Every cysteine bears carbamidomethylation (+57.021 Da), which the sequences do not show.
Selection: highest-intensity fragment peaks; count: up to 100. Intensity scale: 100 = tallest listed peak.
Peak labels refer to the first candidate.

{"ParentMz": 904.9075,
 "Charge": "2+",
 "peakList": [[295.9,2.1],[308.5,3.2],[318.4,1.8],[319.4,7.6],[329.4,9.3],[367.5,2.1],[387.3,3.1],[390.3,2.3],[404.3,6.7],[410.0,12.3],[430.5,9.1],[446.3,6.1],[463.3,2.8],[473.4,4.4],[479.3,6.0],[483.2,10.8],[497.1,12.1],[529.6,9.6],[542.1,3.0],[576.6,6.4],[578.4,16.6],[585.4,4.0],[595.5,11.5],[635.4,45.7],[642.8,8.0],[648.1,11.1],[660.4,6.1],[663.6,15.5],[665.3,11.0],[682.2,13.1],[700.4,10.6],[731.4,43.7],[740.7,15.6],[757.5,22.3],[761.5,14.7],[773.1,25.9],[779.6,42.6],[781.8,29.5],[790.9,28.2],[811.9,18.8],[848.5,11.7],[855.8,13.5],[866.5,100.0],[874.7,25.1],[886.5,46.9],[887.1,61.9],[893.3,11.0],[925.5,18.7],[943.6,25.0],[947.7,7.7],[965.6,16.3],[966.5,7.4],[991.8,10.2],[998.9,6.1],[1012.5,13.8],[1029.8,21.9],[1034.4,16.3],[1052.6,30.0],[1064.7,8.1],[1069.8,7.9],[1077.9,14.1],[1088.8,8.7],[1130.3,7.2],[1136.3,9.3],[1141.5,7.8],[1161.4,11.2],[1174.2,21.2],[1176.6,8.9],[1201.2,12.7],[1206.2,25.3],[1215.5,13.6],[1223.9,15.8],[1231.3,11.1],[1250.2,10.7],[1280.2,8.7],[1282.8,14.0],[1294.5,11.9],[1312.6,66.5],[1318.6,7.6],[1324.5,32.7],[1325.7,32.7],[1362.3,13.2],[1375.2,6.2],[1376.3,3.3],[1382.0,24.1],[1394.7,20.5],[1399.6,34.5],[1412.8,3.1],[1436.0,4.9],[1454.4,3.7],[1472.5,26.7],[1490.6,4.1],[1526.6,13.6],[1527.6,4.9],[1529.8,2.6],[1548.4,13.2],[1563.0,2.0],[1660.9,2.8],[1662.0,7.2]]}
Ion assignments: 319.4 y3 +GSR | 390.3 y4 +A | 578.4 y6 +ST | 635.4 y7 +G | 779.6 y9 +GS | 866.5 y10 +S | 965.6 y11 +V | 1052.6 y12 +S | 1215.5 y13 +Y | 1312.6 y14 +P | 1399.6 y15 +S | 700.4 y15++ | 1563.0 y16 +Y | 497.1 b4 | 757.5 b6 +PY | 943.6 b8 +SV | 1318.6 b13 | 1490.6 b15 +TA | 473.4 y5-H2O | 761.5 y9-H2O | 848.5 y10-H2O | 947.7 y11-H2O | 479.3 b4-H2O | 925.5 b8-H2O | 1012.5 b9-H2O | 1529.8 b16-H2O | 966.5 y11 iso1
Proposed peptides:
#1 (+26)-GYYSPYSVSGSGSTAGSR 85%
PTMs: an acetaldehyde adduct on the N-terminus
Intensity explained: 36%
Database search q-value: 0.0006
Protein: Plectin (PLEC, Q15149)
Position in protein: 4610-4627
Taxon: Homo sapiens
Measured neutral mass: 1807.800 Da

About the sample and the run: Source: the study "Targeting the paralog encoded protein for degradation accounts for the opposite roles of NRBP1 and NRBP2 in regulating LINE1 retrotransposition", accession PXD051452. The sample was sourced from Homo sapiens. Experimental condition: strain: MCF-7; material: cells; extract: immunoprecipitate, in-gel trypsin digest. For digestion, trypsin was used. Fragment tolerance: 0.5 m/z.